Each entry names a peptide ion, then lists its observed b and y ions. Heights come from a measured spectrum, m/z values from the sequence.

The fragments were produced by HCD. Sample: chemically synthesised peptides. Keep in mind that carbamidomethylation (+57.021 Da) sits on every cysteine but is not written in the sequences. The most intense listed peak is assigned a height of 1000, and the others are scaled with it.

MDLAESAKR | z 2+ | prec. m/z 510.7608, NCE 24
175.119,90 [y1]
247.075,470 [b2]
303.214,30 [y2]
331.185,50 [y6^2+]
360.159,360 [b3]
374.251,50 [y3]
387.727,1000 [y7^2+]
431.196,130 [b4]
445.241,300 [y8^2+]
461.283,320 [y4]
560.238,60 [b5]
590.326,520 [y5]
661.363,750 [y6]
774.447,380 [y7]
889.474,320 [y8]

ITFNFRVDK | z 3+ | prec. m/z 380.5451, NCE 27
147.113,150 [y1]
215.139,90 [b2]
262.140,40 [y2]
361.208,20 [y3]
389.714,150 [y6^2+]
390.214,50 [b6^2+]
463.248,690 [y7^2+]
513.772,900 [y8^2+]
517.309,70 [y4]
664.378,300 [y5]
778.421,1000 [y6]
779.420,400 [b6]
925.489,70 [y7]

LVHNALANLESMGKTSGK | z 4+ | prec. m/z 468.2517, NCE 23
147.113,20 [y1]
204.134,20 [y2]
213.160,20 [b2]
268.153,110 [b5^2+]
289.169,20 [y6^2+]
291.166,20 [y3]
324.695,150 [b6^2+]
346.515,50 [y10^3+]
350.219,30 [b3]
354.689,20 [y7^2+]
360.214,40 [b7^2+]
384.529,50 [y11^3+]
392.214,50 [y4]
398.205,160 [y8^2+]
408.208,60 [y12^3+]
417.235,60 [b8^2+]
445.903,20 [y13^3+]
462.726,400 [y9^2+]
473.777,20 [b9^2+]
519.268,440 [y10^2+]
535.299,540 [b5]
553.282,90 [y16^3+]
576.290,780 [y11^2+]
586.305,110 [y17^3+]
611.808,1000 [y12^2+]
648.383,280 [b6]
668.350,50 [y13^2+]
708.371,60 [y7]
719.420,140 [b7]
795.403,150 [y8]
833.463,110 [b8]
924.445,90 [y9]
1037.530,10 [y10]

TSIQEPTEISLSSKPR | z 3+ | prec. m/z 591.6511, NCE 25
189.087,196 [b2]
272.172,18 [y2]
302.171,36 [b3]
387.727,36 [y7^2+]
430.230,71 [b4]
444.269,36 [y8^2+]
487.299,36 [y4]
559.272,54 [b5]
574.331,71 [y5]
607.841,982 [y11^2+]
672.362,661 [y12^2+]
687.415,18 [y6]
736.391,1000 [y13^2+]
774.447,89 [y7]
792.933,447 [y14^2+]
836.449,89 [y15^2+]
886.415,18 [b8]
887.531,36 [y8]
1214.674,71 [y11]

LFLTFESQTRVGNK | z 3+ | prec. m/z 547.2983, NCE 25
147.113,20 [y1]
261.156,270 [y2]
374.244,40 [b3]
445.246,30 [y8^2+]
475.292,20 [b4]
509.767,50 [y9^2+]
583.302,220 [y10^2+]
633.826,480 [y11^2+]
674.394,10 [y6]
690.367,1000 [y12^2+]
763.902,220 [y13^2+]
889.485,20 [y8]
1018.528,20 [y9]